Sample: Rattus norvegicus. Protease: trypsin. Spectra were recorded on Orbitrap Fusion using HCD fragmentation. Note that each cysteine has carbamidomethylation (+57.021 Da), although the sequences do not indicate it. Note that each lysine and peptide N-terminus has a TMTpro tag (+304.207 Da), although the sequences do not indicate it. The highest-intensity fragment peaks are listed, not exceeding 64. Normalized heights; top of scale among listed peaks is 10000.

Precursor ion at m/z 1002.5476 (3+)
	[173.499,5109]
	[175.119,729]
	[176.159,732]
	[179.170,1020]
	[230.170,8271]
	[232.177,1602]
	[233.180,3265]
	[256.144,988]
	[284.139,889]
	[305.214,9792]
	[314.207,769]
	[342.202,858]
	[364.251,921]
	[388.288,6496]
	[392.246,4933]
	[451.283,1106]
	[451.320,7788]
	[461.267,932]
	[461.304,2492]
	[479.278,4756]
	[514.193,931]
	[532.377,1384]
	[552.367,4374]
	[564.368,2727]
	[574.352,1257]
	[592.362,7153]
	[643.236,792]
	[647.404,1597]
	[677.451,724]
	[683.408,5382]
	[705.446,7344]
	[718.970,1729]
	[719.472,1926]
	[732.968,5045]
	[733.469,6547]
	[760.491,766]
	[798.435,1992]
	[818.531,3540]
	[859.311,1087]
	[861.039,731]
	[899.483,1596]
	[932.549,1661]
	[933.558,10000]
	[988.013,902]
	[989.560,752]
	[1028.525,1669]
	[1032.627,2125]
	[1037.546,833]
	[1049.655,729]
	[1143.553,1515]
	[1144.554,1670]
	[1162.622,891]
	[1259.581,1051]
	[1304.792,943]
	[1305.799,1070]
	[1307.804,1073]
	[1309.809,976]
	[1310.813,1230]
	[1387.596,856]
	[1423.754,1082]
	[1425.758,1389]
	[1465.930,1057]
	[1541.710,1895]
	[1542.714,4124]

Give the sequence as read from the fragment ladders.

The 3+ precursor at m/z 1002.5476 corresponds to a neutral mass of 3004.621 Da.

The y series is read from the C-terminus and starts from water plus a proton (19.018):
y1 451.320: +432.302 = K(+304.21)
y2 552.367: +101.047 = T
y3 683.408: +131.041 = M
y4 798.435: +115.027 = D
y5 899.483: +101.048 = T
y6 1028.525: +129.042 = E
y7 1143.553: +115.028 = D
y ion 1541.710: +398.157 = a stretch of undetermined residues
From the final y ion to the whole peptide (MH+): 1463.92 = a stretch of undetermined residues

b ladder (N-terminus first), start = proton (1.007):
b1 392.246: +391.239 = S with the terminal +304.21
b2 479.278: +87.032 = S
b3 592.362: +113.084 = L/I
b4 705.446: +113.084 = L/I
b5 818.531: +113.085 = L/I
b6 933.558: +115.027 = D
b7 1032.627: +99.069 = V

Across the two ladders, b 1032.627 to the complement of y 1541.710: 432.30 = K(+304.21)

The steps fix SSLLLDVK(398.157 Da)DETDMTK, where a mass stands for residues that they leave open. Leu and Ile weigh the same, so both are written L.

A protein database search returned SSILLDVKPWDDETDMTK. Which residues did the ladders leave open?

PWD weighs 398.159, for the gap of 398.157.
The whole peptide comes to 3004.625 Da, against 3004.621 measured.

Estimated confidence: firm, 99%
Fragment assignments:
256.144: PW-CO internal
284.139: PW internal
305.214: intact tag
314.207: SIL internal
342.202: LLD internal
364.251: a1
392.246: b1
451.283: a2
451.320: y1
461.267: b2-H2O
479.278: b2
514.193: PWDD internal
532.377: VK internal
552.367: y2
564.368: a3
574.352: b3-H2O
592.362: b3
643.236: PWDDE internal
647.404: DVK internal
677.451: a4
683.408: y3
705.446: b4
732.968: b8++
733.469: b8++ isotope
760.491: LDVK internal
798.435: y4
818.531: b5
899.483: y5
933.558: b6
989.560: b12++
1028.525: y6
1032.627: b7
1143.553: y7
1144.554: y7 isotope
1541.710: y10